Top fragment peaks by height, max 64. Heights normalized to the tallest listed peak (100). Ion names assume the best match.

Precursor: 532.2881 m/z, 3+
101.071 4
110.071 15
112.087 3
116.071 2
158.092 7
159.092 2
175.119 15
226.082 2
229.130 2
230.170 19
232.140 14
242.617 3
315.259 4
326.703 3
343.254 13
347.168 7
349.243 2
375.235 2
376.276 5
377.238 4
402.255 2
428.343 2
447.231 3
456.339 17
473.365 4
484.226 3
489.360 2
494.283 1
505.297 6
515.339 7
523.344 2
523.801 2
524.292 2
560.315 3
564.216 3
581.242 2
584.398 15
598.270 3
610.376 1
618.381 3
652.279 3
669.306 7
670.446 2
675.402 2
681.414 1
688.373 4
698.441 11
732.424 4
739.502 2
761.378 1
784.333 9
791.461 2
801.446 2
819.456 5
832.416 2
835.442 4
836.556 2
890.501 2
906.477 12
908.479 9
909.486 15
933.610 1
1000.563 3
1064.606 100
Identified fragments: {"tag ion": 230.170, "b2": 456.339, "H immonium": 110.071, "y1": 175.119, "b3": 584.398, "y2": 232.140, "b1": 343.254, "b4": 698.441, "y7": 784.333, "y6": 669.306, "y3": 347.168, "y1-NH3": 158.092, "Q immonium": 101.071, "a1": 315.259, "y4": 484.226, "y4(2+)": 242.617, "y5": 598.270, "y6-NH3": 652.279, "R-NH3 immonium": 112.087, "a4": 670.446, "y5-NH3": 581.242, "a2": 428.343, "b4-NH3": 681.414}
Best candidate: (+229.16)-LIQNLDANHDGR - 0.99
Modified residues: a TMT 6/10/11-plex tag on the N-terminus
Chemical formula: C64[13C]4H112N21[15N]O22
Precursor error: -0.1 ppm
Intensity explained: 43%
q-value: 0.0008
Taxon: Homo sapiens
Residues whose order the peaks leave open: none

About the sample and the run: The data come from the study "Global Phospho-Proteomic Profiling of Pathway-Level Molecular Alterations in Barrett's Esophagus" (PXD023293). The sample analysed here came from Homo sapiens. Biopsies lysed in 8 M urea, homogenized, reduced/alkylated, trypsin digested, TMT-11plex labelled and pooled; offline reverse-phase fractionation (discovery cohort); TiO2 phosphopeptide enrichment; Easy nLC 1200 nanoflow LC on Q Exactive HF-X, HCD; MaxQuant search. Conditions of this sample: material: esophageal biopsy; multiplexed: Barrett's esophagus, paired adjacent normal and non-Barrett's control biopsies. Proteins were proteolysed with trypsin. Instrument | Q Exactive HF-X. Where isotope peaks gave a fragment's charge, it was converted to its singly charged m/z.